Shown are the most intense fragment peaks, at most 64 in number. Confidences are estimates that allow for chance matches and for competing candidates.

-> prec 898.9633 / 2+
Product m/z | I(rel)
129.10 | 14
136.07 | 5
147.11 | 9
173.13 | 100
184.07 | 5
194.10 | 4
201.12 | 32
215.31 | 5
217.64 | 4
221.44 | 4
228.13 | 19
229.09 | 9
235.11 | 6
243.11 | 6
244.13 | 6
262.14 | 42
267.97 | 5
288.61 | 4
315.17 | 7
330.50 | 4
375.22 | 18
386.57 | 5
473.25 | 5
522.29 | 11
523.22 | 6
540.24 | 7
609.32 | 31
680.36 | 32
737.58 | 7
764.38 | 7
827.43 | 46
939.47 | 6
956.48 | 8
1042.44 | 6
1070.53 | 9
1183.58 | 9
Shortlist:
1) EIRTLNNQFASFIDK picked at isotope +1	low
2) EIRTLNNQ(+0.98)FASFIDK	very low
What each peak is for the leading candidate:
y_7 827.43
y_2 262.14
y_6 680.36
y_5 609.32
internal LN 228.13
y_3 375.22
y_1-H2O 129.10
y_4 522.29
internal NN 229.09
y_10 1183.58
y_1 147.11
y_2-H2O 244.13
internal SF 235.11
internal NQ 243.11

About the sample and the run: The sample was taken from Homo sapiens. Recorded for this sample: strain: HEK293; material: NOX4 co-immunoprecipitate from cell lysate; treatment: bait: anti-NOX4 antibody; mixed: NOX4 overexpressing versus control HEK293 cells; fraction: gel slice 02. MS/MS fragmentation: HCD.